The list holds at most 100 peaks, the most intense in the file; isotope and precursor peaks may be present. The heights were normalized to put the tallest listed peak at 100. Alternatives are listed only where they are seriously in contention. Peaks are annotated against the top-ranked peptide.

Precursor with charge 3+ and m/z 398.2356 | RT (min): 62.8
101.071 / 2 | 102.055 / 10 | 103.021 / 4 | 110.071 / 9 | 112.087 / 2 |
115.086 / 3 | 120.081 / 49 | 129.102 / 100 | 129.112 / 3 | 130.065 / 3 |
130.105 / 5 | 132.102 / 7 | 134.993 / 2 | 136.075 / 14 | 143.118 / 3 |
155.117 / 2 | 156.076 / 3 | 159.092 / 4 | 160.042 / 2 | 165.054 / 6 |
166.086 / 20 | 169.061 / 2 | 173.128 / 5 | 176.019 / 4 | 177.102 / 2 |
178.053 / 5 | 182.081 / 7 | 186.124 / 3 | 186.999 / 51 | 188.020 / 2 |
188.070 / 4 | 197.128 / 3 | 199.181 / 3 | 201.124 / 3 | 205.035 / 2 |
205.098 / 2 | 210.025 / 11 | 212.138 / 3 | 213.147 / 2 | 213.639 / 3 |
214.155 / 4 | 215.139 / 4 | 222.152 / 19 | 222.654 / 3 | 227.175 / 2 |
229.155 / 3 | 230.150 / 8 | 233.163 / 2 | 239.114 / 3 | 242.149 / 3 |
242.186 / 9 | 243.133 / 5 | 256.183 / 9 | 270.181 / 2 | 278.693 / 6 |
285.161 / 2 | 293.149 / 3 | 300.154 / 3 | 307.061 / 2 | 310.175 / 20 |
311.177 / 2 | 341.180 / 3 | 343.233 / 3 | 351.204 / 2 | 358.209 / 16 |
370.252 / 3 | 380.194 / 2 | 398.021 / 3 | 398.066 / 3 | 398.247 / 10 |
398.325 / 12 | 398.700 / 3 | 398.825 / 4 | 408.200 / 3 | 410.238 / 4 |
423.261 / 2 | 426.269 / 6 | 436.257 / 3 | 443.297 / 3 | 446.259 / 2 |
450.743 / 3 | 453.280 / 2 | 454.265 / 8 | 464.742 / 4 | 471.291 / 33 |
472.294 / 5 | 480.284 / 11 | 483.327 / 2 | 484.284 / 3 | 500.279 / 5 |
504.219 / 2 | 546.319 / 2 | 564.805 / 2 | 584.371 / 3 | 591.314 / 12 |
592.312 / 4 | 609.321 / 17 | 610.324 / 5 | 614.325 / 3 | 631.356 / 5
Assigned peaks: y1 182.081, y2 310.175, y3 423.261, y4 480.284, y5 609.321, y9²⁺ 546.319, b2 230.150, b3 358.209, b4 471.291, b5 584.371, y2-NH3 293.149, y5-H2O 591.314, b2-H2O 212.138, b3-NH3 341.180, b4-H2O 453.280, b4-NH3 454.265, a4 443.297, int(LEG) 300.154, int(KQIL) 483.327, immonium Q 101.071, immonium E 102.055, immonium Y 136.075, y2+i 311.177, b4+i 472.294, y5-H2O+i 592.312, y5+i 610.324
Ranked matches:
1. TKQILEGLKY - 99%
PTMs: none | Monoisotopic mass: 1191.6863 Da | Precursor error: -1.1 ppm | Share of listed intensity explained: 29% | Backbone bonds with an ion: 9 of 9 | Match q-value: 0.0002 | Residues the ladder does not order: none

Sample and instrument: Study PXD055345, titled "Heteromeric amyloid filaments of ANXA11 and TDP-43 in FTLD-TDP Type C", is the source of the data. The sample was prepared from Homo sapiens. The sample: material: prefrontal cortex, sarkosyl-insoluble filament extract; clinical group: FTLD-TDP type C; extract: sarkosyl-insoluble, chymotrypsin digest; fraction: 4. The peptides result from digestion with chymotrypsin. The instrument in this experiment was Q Exactive Plus; ions were fragmented by HCD.